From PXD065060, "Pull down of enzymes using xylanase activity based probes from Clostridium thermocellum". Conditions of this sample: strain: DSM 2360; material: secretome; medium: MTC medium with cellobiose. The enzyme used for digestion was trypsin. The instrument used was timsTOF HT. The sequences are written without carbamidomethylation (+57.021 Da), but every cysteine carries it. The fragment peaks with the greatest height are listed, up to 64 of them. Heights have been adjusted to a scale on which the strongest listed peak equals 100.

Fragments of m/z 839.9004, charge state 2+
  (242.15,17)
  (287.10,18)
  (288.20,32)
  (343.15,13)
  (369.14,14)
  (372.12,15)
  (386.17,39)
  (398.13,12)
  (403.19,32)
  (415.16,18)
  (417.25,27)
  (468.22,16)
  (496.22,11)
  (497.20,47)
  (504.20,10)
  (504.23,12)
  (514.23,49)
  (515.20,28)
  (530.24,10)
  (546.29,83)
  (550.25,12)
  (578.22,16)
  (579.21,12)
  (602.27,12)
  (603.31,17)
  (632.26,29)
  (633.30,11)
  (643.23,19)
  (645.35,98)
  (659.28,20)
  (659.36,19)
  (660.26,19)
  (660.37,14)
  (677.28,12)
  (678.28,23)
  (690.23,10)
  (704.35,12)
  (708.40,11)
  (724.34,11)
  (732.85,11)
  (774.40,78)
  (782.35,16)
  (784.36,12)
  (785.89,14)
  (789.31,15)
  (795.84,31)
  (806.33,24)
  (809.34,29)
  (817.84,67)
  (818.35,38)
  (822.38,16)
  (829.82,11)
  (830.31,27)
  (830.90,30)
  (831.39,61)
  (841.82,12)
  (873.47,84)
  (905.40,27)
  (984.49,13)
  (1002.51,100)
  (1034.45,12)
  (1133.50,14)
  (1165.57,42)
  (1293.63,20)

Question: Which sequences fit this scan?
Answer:
1. VN[Deamidated]GNQYEVEVEEIR (prob. 0.98)

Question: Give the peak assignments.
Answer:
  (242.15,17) ?
  (287.10,18) internal N[Deamidated]GN
  (288.20,32) y2
  (343.15,13) ?
  (369.14,14) b4-NH3
  (372.12,15) ?
  (386.17,39) b4
  (398.13,12) ?
  (403.19,32) ?
  (415.16,18) internal N[Deamidated]GNQ
  (417.25,27) y3
  (468.22,16) ?
  (496.22,11) b5-H2O
  (497.20,47) b5-NH3
  (504.20,10) ?
  (504.23,12) ?
  (514.23,49) b5
  (515.20,28) ?
  (530.24,10) ?
  (546.29,83) y4
  (550.25,12) ?
  (578.22,16) ?
  (579.21,12) ?
  (602.27,12) ?
  (603.31,17) ?
  (632.26,29) ?
  (633.30,11) ?
  (643.23,19) ?
  (645.35,98) y5
  (659.28,20) b6-H2O
  (659.36,19) ?
  (660.26,19) b6-NH3
  (660.37,14) ?
  (677.28,12) b6
  (678.28,23) ?
  (690.23,10) ?
  (704.35,12) y11++
  (708.40,11) ?
  (724.34,11) y12-NH3++
  (732.85,11) y12++
  (774.40,78) y6
  (782.35,16) ?
  (784.36,12) ?
  (785.89,14) ?
  (789.31,15) b7-NH3
  (795.84,31) ?
  (806.33,24) b7
  (809.34,29) ?
  (817.84,67) ?
  (818.35,38) ?
  (822.38,16) ?
  (829.82,11) ?
  (830.31,27) ?
  (830.90,30) p-H2O++
  (831.39,61) p-NH3++
  (841.82,12) ?
  (873.47,84) y7
  (905.40,27) b8
  (984.49,13) y8-H2O
  (1002.51,100) y8
  (1034.45,12) b9
  (1133.50,14) b10
  (1165.57,42) y9
  (1293.63,20) y10

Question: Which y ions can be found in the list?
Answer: y2, y3, y4, y5, y6, y7, y8, y9, y10, y11 and y12.

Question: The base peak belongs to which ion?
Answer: At m/z 1002.51 the ion is y8, which denotes the last 8 residues (EVEVEEIR), charge 1+.